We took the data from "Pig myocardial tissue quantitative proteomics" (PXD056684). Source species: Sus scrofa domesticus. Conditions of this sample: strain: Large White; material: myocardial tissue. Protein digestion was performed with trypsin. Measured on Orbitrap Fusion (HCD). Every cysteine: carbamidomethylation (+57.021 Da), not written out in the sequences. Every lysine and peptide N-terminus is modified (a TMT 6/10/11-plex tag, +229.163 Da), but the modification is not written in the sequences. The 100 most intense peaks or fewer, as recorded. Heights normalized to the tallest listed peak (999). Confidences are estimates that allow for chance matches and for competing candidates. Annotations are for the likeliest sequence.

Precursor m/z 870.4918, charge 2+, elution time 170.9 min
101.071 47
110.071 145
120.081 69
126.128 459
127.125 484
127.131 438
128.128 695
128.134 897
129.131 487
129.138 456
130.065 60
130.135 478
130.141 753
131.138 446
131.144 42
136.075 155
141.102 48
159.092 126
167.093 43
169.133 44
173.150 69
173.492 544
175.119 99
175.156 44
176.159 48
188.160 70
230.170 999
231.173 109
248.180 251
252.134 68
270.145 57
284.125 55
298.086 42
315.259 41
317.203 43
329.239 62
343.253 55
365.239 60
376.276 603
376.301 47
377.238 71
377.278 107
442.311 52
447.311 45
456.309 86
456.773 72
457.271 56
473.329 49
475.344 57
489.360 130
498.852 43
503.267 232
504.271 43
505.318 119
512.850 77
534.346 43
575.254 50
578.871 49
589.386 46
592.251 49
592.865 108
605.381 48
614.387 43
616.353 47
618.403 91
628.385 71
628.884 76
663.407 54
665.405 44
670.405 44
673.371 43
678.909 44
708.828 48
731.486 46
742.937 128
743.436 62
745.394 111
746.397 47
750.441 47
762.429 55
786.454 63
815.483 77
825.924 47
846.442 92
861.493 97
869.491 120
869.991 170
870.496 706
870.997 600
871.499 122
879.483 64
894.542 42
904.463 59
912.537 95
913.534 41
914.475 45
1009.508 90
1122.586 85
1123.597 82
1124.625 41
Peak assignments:
- tag ion, 230.170
- reporter, 128.134
- reporter, 130.141
- p++, 870.496
- reporter, 128.128
- y1, 376.276
- p++ isotope, 870.997
- reporter, 129.131
- reporter, 127.125
- reporter, 130.135
- reporter, 126.128
- reporter, 129.138
- reporter, 131.138
- reporter, 127.131
- b3, 503.267
- immonium Y, 136.075
- p++ 2nd isotope, 871.499
- y2, 505.318
- b5, 745.394
- tag ion isotope, 231.173
- y1 isotope, 377.278
- p-H2O++, 861.493
- b6, 846.442
- y3, 618.403
- b7, 1009.508
- b8, 1122.586
- b8 isotope, 1123.597
- b5 isotope, 746.397
- b4, 616.353
- y4, 731.486
- b1, 317.203
- b3 isotope, 504.271
- reporter, 131.144
- y5, 894.542
Peptide: SADIETYLLEK (99%)
Theoretical neutral mass: 1738.9759 Da
Intensity explained: 68%
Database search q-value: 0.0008
Observed mass: 1738.969 Da
Peptide ends: one end was not made by the enzyme